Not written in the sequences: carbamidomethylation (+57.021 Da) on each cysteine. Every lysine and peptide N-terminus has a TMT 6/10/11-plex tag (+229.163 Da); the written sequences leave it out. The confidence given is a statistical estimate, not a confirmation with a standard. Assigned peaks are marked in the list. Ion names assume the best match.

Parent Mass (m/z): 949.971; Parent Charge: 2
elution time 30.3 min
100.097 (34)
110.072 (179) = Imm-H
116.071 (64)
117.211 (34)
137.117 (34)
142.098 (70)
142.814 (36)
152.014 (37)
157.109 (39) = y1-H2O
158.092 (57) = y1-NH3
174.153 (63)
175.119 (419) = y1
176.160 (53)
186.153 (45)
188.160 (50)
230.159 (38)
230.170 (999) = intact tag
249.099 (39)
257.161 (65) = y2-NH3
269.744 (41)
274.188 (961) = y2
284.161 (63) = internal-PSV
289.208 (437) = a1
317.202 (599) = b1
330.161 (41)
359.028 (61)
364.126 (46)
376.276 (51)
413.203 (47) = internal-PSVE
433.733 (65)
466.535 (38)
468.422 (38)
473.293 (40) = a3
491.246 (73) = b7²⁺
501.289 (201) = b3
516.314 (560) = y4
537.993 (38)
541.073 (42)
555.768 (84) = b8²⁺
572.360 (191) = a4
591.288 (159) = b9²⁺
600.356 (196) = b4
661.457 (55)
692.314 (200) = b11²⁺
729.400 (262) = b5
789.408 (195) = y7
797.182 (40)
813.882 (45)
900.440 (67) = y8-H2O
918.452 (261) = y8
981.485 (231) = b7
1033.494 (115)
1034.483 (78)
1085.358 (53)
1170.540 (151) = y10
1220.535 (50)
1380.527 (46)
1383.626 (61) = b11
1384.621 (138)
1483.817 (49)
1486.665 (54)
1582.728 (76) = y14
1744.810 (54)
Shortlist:
* SPSVEHDEASDLEVR | almost certain
PTMs: only the fixed ones; Elemental formula: C76[13C]4H128N21[15N]O31; Share of listed intensity explained: 79%; Bond coverage: 10 of 14; Organism: Mus musculus; Observed mass: 1897.927 Da; Order taken from the database: P2-S3, H6-D7, S10-D11, L12-E13

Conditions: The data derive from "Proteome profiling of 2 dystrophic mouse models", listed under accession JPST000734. Sample from Mus musculus. Experimental condition: strain: C57BL/6 background; material: tibialis anterior muscle; health: mixed: healthy and Duchenne muscular dystrophy models; time: 16 weeks of age; multiplexed genotypes: wild type, mdx, mdx52 (3 mice each); fraction: IEF fraction 26. The proteins underwent trypsin digestion. Instrument: Q Exactive, HCD.